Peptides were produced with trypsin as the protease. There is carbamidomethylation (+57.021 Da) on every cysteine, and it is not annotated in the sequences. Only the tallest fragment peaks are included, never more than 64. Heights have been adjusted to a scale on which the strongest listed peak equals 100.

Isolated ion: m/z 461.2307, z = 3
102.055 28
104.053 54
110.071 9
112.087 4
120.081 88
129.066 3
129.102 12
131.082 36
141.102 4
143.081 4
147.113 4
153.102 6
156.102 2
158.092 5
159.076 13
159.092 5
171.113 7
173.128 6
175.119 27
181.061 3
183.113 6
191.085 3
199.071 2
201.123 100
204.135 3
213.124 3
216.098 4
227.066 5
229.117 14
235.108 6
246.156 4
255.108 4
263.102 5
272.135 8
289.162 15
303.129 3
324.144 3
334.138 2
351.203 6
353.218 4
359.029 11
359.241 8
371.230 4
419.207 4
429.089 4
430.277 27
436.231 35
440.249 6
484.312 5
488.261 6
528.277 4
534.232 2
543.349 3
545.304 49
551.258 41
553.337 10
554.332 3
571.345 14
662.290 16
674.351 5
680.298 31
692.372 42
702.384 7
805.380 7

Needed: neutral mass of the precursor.
Subtract 1.00728 from the m/z and multiply the result by 3: 1380.670 Da.

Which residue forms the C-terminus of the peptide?
Arginine (R)

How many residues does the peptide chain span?
Residues: 11.

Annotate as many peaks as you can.
102.055: Imm-E | 104.053: Imm-M | 112.087: Imm-R-17 | 120.081: Imm-F | 158.092: y1-17 | 173.128: internal LS-28 | 175.119: y1 | 183.113: internal LS-18 | 201.123: internal LS | 235.108: internal DF-28 | 263.102: internal DF | 272.135: y2-17 | 289.162: y2 | 353.218: b3-18 | 371.230: b3 | 419.207: y3-17 | 436.231: y3 | 484.312: b4 | 534.232: y4-17 | 543.349: a5 | 551.258: y4 | 553.337: b5-18 | 571.345: b5 | 662.290: y5-18 | 680.298: y5 | 702.384: b6

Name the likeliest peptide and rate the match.
KLELSMEDFNR (confidence 0.99)
Likely co-fragmented peptide: DLFDAIAR/2 at m/z 460.75, with 229.117: b2 | 246.156: y2 | 359.241: y3 | 430.277: y4 | 545.304: y5 | 692.372: y6